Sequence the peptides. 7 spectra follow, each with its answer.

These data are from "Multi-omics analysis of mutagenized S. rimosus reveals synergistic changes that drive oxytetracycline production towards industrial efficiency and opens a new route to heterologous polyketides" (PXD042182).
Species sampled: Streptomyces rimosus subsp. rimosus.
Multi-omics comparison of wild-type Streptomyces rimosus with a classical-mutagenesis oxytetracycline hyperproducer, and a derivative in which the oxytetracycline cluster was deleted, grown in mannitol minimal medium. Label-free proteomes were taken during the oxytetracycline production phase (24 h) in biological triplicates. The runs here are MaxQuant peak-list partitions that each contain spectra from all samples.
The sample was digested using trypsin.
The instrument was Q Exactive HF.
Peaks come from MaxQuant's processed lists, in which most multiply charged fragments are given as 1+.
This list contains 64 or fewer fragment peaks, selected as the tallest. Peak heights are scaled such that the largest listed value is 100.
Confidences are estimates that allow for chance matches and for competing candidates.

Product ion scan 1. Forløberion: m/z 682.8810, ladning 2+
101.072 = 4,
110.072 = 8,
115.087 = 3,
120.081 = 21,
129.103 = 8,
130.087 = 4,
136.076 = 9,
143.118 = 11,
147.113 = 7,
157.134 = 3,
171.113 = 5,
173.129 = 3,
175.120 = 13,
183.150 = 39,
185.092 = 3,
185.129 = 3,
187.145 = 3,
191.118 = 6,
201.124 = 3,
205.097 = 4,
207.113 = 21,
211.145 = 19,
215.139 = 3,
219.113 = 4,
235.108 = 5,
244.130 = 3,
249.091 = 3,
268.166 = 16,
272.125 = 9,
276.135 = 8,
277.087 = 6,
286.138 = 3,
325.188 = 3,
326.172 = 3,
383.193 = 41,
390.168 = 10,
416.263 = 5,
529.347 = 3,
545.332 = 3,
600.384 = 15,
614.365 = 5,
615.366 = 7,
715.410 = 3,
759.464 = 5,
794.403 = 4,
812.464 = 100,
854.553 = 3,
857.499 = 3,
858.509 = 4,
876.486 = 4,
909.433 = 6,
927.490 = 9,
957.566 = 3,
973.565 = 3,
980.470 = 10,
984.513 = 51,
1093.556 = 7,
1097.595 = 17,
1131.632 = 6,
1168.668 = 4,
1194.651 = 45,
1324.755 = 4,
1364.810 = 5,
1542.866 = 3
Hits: {"GLPLGDPDALGAIR": 0.99}
Modified residues: none
Matched intensity: 61%
Precursor neutral mass: 1363.747 Da
Order taken from the database: G1-L2, G11-I13
Fragment assignments:
101.072 = 4 ?,
110.072 = 8 ?,
115.087 = 3 ?,
120.081 = 21 ?,
129.103 = 8 ?,
130.087 = 4 ?,
136.076 = 9 ?,
143.118 = 11 a2,
147.113 = 7 ?,
157.134 = 3 internal AL-28,
171.113 = 5 b2,
173.129 = 3 ?,
175.120 = 13 y1,
183.150 = 39 internal LP-28,
185.092 = 3 ?,
185.129 = 3 internal AL,
187.145 = 3 ?,
191.118 = 6 ?,
201.124 = 3 ?,
205.097 = 4 ?,
207.113 = 21 ?,
211.145 = 19 internal LP,
215.139 = 3 ?,
219.113 = 4 ?,
235.108 = 5 ?,
244.130 = 3 ?,
249.091 = 3 ?,
268.166 = 16 b3,
272.125 = 9 ?,
276.135 = 8 ?,
277.087 = 6 ?,
286.138 = 3 internal LGD,
325.188 = 3 ?,
326.172 = 3 ?,
383.193 = 41 internal PLGD,
390.168 = 10 ?,
416.263 = 5 y4,
529.347 = 3 y5,
545.332 = 3 ?,
600.384 = 15 y6,
614.365 = 5 ?,
615.366 = 7 ?,
715.410 = 3 y7,
759.464 = 5 ?,
794.403 = 4 ?,
812.464 = 100 y8,
854.553 = 3 ?,
857.499 = 3 ?,
858.509 = 4 ?,
876.486 = 4 ?,
909.433 = 6 ?,
927.490 = 9 y9,
957.566 = 3 ?,
973.565 = 3 ?,
980.470 = 10 ?,
984.513 = 51 y10,
1093.556 = 7 ?,
1097.595 = 17 y11,
1131.632 = 6 ?,
1168.668 = 4 ?,
1194.651 = 45 y12,
1324.755 = 4 ?,
1364.810 = 5 ?,
1542.866 = 3 ?

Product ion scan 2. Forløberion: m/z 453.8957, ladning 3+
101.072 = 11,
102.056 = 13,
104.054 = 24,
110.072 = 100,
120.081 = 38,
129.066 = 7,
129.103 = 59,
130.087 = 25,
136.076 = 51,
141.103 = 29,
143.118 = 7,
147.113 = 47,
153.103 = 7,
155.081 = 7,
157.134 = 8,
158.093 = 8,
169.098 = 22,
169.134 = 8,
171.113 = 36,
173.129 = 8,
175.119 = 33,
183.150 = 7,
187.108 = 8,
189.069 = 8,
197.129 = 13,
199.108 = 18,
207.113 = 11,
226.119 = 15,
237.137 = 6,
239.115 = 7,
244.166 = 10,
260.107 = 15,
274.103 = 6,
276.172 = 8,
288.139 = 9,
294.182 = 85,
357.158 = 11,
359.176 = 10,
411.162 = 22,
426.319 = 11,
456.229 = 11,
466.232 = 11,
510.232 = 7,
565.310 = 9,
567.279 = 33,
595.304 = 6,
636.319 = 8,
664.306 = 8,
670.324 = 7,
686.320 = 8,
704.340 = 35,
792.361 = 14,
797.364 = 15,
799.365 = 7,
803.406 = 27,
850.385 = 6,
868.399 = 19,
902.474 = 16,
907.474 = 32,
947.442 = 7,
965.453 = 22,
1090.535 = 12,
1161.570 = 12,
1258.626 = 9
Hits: {"TPAGMVVHTGDFK": 0.99}
Modified residues: none
Matched intensity: 67%
Precursor neutral mass: 1358.665 Da
Order taken from the database: G4-M5, G10-D11
Fragment assignments:
101.072 = 11 internal AG-28,
102.056 = 13 ?,
104.054 = 24 imm. M,
110.072 = 100 imm. H,
120.081 = 38 imm. F,
129.066 = 7 internal AG,
129.103 = 59 y1-18,
130.087 = 25 y1-17,
136.076 = 51 ?,
141.103 = 29 internal PA-28,
143.118 = 7 ?,
147.113 = 47 y1,
153.103 = 7 ?,
155.081 = 7 ?,
157.134 = 8 ?,
158.093 = 8 ?,
169.098 = 22 internal PA,
169.134 = 8 ?,
171.113 = 36 a2,
173.129 = 8 ?,
175.119 = 33 ?,
183.150 = 7 ?,
187.108 = 8 ?,
189.069 = 8 internal GM,
197.129 = 13 ?,
199.108 = 18 b2,
207.113 = 11 ?,
226.119 = 15 internal PAG,
237.137 = 6 internal VH,
239.115 = 7 internal HT,
244.166 = 10 ?,
260.107 = 15 internal AGM,
274.103 = 6 internal TGD,
276.172 = 8 y2-18,
288.139 = 9 internal GMV,
294.182 = 85 y2,
357.158 = 11 internal PAGM,
359.176 = 10 internal AGMV,
411.162 = 22 internal HTGD,
426.319 = 11 ?,
456.229 = 11 internal PAGMV,
466.232 = 11 y4,
510.232 = 7 ?,
565.310 = 9 ?,
567.279 = 33 y5,
595.304 = 6 ?,
636.319 = 8 ?,
664.306 = 8 ?,
670.324 = 7 ?,
686.320 = 8 ?,
704.340 = 35 y6,
792.361 = 14 ?,
797.364 = 15 ?,
799.365 = 7 ?,
803.406 = 27 y7,
850.385 = 6 ?,
868.399 = 19 ?,
902.474 = 16 y8,
907.474 = 32 ?,
947.442 = 7 ?,
965.453 = 22 ?,
1090.535 = 12 y10,
1161.570 = 12 y11,
1258.626 = 9 y12

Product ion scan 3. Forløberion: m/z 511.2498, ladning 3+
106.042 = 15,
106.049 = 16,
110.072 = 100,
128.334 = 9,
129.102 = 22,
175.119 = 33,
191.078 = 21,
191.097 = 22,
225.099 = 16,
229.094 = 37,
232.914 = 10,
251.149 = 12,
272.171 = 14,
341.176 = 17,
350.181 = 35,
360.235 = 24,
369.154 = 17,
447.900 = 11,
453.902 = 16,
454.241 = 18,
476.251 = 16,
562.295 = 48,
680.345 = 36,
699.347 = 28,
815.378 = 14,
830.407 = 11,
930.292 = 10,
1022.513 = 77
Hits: {"GDSHLHSVHSDGKR": 0.90}
Modified residues: none
Matched intensity: 67%
Precursor neutral mass: 1530.728 Da
Order taken from the database: G1-D2, S3-L5, H6-V8, S10-D11, G12-K13
Fragment assignments:
106.042 = 15 ?,
106.049 = 16 ?,
110.072 = 100 imm. H,
128.334 = 9 ?,
129.102 = 22 ?,
175.119 = 33 y1,
191.078 = 21 ?,
191.097 = 22 ?,
225.099 = 16 internal SH,
229.094 = 37 ?,
232.914 = 10 ?,
251.149 = 12 internal HL,
272.171 = 14 ?,
341.176 = 17 y6-18^2,
350.181 = 35 y6^2,
360.235 = 24 y3,
369.154 = 17 ?,
447.900 = 11 ?,
453.902 = 16 y12^3,
454.241 = 18 y12^3 iso1,
476.251 = 16 ?,
562.295 = 48 y5,
680.345 = 36 y12^2,
699.347 = 28 y6,
815.378 = 14 b8-18,
830.407 = 11 ?,
930.292 = 10 ?,
1022.513 = 77 y9

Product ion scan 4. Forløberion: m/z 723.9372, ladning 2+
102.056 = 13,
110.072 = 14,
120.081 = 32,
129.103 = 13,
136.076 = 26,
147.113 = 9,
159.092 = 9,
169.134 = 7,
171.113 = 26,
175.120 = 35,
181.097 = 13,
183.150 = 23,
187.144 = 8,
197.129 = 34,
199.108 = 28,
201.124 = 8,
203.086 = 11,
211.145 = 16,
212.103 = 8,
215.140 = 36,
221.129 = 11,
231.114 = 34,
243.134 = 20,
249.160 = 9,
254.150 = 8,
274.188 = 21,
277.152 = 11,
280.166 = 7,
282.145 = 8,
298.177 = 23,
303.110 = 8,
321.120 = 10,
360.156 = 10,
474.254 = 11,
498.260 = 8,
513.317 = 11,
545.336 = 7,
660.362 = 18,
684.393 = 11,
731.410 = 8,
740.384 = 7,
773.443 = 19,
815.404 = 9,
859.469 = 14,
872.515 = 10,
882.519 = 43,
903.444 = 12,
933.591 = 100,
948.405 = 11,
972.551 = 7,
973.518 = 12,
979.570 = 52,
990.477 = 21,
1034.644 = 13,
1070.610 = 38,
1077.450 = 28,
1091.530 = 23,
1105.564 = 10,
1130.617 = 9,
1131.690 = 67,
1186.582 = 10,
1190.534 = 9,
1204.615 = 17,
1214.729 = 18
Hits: {"LTTPTPIPLGAPIR": 0.90}
Modified residues: none
Matched intensity: 29%
Precursor neutral mass: 1445.860 Da
Order taken from the database: L1-T2, P6-L9, G10-I13
Fragment assignments:
102.056 = 13 ?,
110.072 = 14 ?,
120.081 = 32 ?,
129.103 = 13 ?,
136.076 = 26 ?,
147.113 = 9 ?,
159.092 = 9 ?,
169.134 = 7 ?,
171.113 = 26 ?,
175.120 = 35 y1,
181.097 = 13 ?,
183.150 = 23 ?,
187.144 = 8 a2,
197.129 = 34 b2-18,
199.108 = 28 ?,
201.124 = 8 ?,
203.086 = 11 ?,
211.145 = 16 ?,
212.103 = 8 ?,
215.140 = 36 b2,
221.129 = 11 ?,
231.114 = 34 ?,
243.134 = 20 ?,
249.160 = 9 ?,
254.150 = 8 ?,
274.188 = 21 ?,
277.152 = 11 ?,
280.166 = 7 ?,
282.145 = 8 ?,
298.177 = 23 b3-18,
303.110 = 8 ?,
321.120 = 10 ?,
360.156 = 10 ?,
474.254 = 11 ?,
498.260 = 8 ?,
513.317 = 11 y5,
545.336 = 7 ?,
660.362 = 18 ?,
684.393 = 11 ?,
731.410 = 8 ?,
740.384 = 7 ?,
773.443 = 19 ?,
815.404 = 9 ?,
859.469 = 14 ?,
872.515 = 10 ?,
882.519 = 43 ?,
903.444 = 12 ?,
933.591 = 100 y9,
948.405 = 11 ?,
972.551 = 7 ?,
973.518 = 12 ?,
979.570 = 52 ?,
990.477 = 21 ?,
1034.644 = 13 y10,
1070.610 = 38 ?,
1077.450 = 28 ?,
1091.530 = 23 ?,
1105.564 = 10 ?,
1130.617 = 9 ?,
1131.690 = 67 y11,
1186.582 = 10 ?,
1190.534 = 9 ?,
1204.615 = 17 ?,
1214.729 = 18 y12-18

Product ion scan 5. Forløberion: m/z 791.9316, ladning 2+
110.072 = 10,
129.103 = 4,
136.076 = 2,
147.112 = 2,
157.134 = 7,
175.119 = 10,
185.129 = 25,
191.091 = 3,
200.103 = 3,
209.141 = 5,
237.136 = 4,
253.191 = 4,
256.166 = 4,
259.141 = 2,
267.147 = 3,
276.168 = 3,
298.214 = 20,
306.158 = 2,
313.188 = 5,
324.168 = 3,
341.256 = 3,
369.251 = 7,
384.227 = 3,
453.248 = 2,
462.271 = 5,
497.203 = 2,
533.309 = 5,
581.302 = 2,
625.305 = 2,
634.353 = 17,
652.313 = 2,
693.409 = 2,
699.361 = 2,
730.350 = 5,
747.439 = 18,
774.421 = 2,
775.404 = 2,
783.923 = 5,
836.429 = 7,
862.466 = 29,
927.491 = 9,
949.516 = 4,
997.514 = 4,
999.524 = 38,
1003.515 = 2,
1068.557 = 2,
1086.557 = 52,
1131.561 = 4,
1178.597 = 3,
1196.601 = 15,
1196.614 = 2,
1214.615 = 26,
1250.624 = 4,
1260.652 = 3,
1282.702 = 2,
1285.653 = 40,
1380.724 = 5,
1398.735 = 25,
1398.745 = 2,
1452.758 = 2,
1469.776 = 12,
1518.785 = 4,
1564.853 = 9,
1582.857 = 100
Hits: {"LALAQSHDITASVTR": 0.99}
Modified residues: none
Matched intensity: 82%
Precursor neutral mass: 1581.849 Da
Order taken from the database: S12-V13
Fragment assignments:
110.072 = 10 imm. H,
129.103 = 4 ?,
136.076 = 2 ?,
147.112 = 2 ?,
157.134 = 7 a2,
175.119 = 10 y1,
185.129 = 25 b2,
191.091 = 3 ?,
200.103 = 3 internal AQ,
209.141 = 5 ?,
237.136 = 4 ?,
253.191 = 4 ?,
256.166 = 4 internal ALA,
259.141 = 2 y2-17,
267.147 = 3 ?,
276.168 = 3 y2,
298.214 = 20 b3,
306.158 = 2 ?,
313.188 = 5 internal LAQ,
324.168 = 3 ?,
341.256 = 3 a4,
369.251 = 7 b4,
384.227 = 3 internal ALAQ,
453.248 = 2 ?,
462.271 = 5 y4,
497.203 = 2 ?,
533.309 = 5 y5,
581.302 = 2 ?,
625.305 = 2 ?,
634.353 = 17 y6,
652.313 = 2 ?,
693.409 = 2 ?,
699.361 = 2 ?,
730.350 = 5 ?,
747.439 = 18 y7,
774.421 = 2 ?,
775.404 = 2 ?,
783.923 = 5 ?,
836.429 = 7 b8,
862.466 = 29 y8,
927.491 = 9 ?,
949.516 = 4 b9,
997.514 = 4 ?,
999.524 = 38 y9,
1003.515 = 2 ?,
1068.557 = 2 ?,
1086.557 = 52 y10,
1131.561 = 4 ?,
1178.597 = 3 ?,
1196.601 = 15 y11-18,
1196.614 = 2 ?,
1214.615 = 26 y11,
1250.624 = 4 ?,
1260.652 = 3 ?,
1282.702 = 2 ?,
1285.653 = 40 y12,
1380.724 = 5 y13-18,
1398.735 = 25 y13,
1398.745 = 2 ?,
1452.758 = 2 y14-17,
1469.776 = 12 y14,
1518.785 = 4 ?,
1564.853 = 9 ?,
1582.857 = 100 precursor

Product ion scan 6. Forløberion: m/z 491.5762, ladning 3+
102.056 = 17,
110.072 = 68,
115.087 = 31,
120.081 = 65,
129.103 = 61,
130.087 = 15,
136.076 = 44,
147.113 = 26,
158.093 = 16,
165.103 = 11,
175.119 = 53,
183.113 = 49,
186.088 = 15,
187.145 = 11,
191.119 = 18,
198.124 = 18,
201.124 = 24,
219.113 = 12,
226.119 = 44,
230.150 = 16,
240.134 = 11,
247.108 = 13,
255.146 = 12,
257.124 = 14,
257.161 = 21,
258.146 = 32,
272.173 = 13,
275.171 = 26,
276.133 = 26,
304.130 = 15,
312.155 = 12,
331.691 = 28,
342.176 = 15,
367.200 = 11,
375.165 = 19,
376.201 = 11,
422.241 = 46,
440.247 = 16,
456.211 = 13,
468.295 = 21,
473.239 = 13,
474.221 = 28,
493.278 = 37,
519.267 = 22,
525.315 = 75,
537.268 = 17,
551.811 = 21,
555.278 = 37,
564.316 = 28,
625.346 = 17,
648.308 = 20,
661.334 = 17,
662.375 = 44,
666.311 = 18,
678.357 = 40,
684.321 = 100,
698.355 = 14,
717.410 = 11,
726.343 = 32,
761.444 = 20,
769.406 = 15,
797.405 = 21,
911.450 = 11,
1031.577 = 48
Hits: {"VERPDEVESAWR": 0.90}
Modified residues: none
Matched intensity: 11%
Precursor neutral mass: 1471.707 Da
Order taken from the database: V1-E6, S9-W11
Fragment assignments:
102.056 = 17 imm. E,
110.072 = 68 ?,
115.087 = 31 ?,
120.081 = 65 ?,
129.103 = 61 ?,
130.087 = 15 ?,
136.076 = 44 ?,
147.113 = 26 ?,
158.093 = 16 y1-17,
165.103 = 11 ?,
175.119 = 53 y1,
183.113 = 49 ?,
186.088 = 15 ?,
187.145 = 11 ?,
191.119 = 18 ?,
198.124 = 18 ?,
201.124 = 24 a2,
219.113 = 12 ?,
226.119 = 44 ?,
230.150 = 16 ?,
240.134 = 11 ?,
247.108 = 13 ?,
255.146 = 12 ?,
257.124 = 14 ?,
257.161 = 21 ?,
258.146 = 32 ?,
272.173 = 13 ?,
275.171 = 26 ?,
276.133 = 26 ?,
304.130 = 15 ?,
312.155 = 12 ?,
331.691 = 28 ?,
342.176 = 15 ?,
367.200 = 11 ?,
375.165 = 19 ?,
376.201 = 11 ?,
422.241 = 46 ?,
440.247 = 16 ?,
456.211 = 13 ?,
468.295 = 21 ?,
473.239 = 13 ?,
474.221 = 28 ?,
493.278 = 37 ?,
519.267 = 22 y4,
525.315 = 75 ?,
537.268 = 17 ?,
551.811 = 21 ?,
555.278 = 37 ?,
564.316 = 28 ?,
625.346 = 17 ?,
648.308 = 20 y5,
661.334 = 17 ?,
662.375 = 44 ?,
666.311 = 18 ?,
678.357 = 40 ?,
684.321 = 100 ?,
698.355 = 14 ?,
717.410 = 11 ?,
726.343 = 32 b6,
761.444 = 20 ?,
769.406 = 15 ?,
797.405 = 21 ?,
911.450 = 11 ?,
1031.577 = 48 ?

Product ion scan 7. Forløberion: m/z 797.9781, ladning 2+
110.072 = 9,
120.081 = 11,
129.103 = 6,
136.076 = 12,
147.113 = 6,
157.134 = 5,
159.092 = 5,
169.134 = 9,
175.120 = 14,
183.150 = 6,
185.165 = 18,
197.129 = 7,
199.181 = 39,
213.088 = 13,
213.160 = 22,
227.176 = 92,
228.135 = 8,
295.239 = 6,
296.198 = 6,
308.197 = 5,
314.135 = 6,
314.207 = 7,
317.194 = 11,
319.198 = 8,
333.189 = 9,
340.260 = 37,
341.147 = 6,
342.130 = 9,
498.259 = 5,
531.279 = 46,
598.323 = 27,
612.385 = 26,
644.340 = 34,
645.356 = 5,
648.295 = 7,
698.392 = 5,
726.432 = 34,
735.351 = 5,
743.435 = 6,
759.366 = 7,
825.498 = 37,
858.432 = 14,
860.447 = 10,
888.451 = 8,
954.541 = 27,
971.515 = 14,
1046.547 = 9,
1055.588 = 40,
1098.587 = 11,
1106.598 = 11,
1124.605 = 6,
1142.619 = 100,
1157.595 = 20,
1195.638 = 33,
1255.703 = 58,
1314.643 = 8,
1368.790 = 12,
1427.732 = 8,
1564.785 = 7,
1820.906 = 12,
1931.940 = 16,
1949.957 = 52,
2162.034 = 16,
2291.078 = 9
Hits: {"LLILSTEVNPVVAAR": 0.99}
Modified residues: none
Matched intensity: 49%
Precursor neutral mass: 1593.942 Da
Order taken from the database: P10-V12
Fragment assignments:
110.072 = 9 ?,
120.081 = 11 ?,
129.103 = 6 ?,
136.076 = 12 ?,
147.113 = 6 ?,
157.134 = 5 ?,
159.092 = 5 ?,
169.134 = 9 internal PV-28,
175.120 = 14 y1,
183.150 = 6 ?,
185.165 = 18 ?,
197.129 = 7 internal PV,
199.181 = 39 a2,
213.088 = 13 ?,
213.160 = 22 ?,
227.176 = 92 b2,
228.135 = 8 ?,
295.239 = 6 ?,
296.198 = 6 internal PVV,
308.197 = 5 ?,
314.135 = 6 ?,
314.207 = 7 internal ILS,
317.194 = 11 y3,
319.198 = 8 ?,
333.189 = 9 ?,
340.260 = 37 b3,
341.147 = 6 ?,
342.130 = 9 ?,
498.259 = 5 ?,
531.279 = 46 ?,
598.323 = 27 ?,
612.385 = 26 y6,
644.340 = 34 ?,
645.356 = 5 ?,
648.295 = 7 ?,
698.392 = 5 ?,
726.432 = 34 y7,
735.351 = 5 ?,
743.435 = 6 ?,
759.366 = 7 ?,
825.498 = 37 y8,
858.432 = 14 ?,
860.447 = 10 ?,
888.451 = 8 ?,
954.541 = 27 y9,
971.515 = 14 ?,
1046.547 = 9 ?,
1055.588 = 40 y10,
1098.587 = 11 ?,
1106.598 = 11 ?,
1124.605 = 6 y11-18,
1142.619 = 100 y11,
1157.595 = 20 ?,
1195.638 = 33 ?,
1255.703 = 58 y12,
1314.643 = 8 ?,
1368.790 = 12 y13,
1427.732 = 8 ?,
1564.785 = 7 ?,
1820.906 = 12 ?,
1931.940 = 16 ?,
1949.957 = 52 ?,
2162.034 = 16 ?,
2291.078 = 9 ?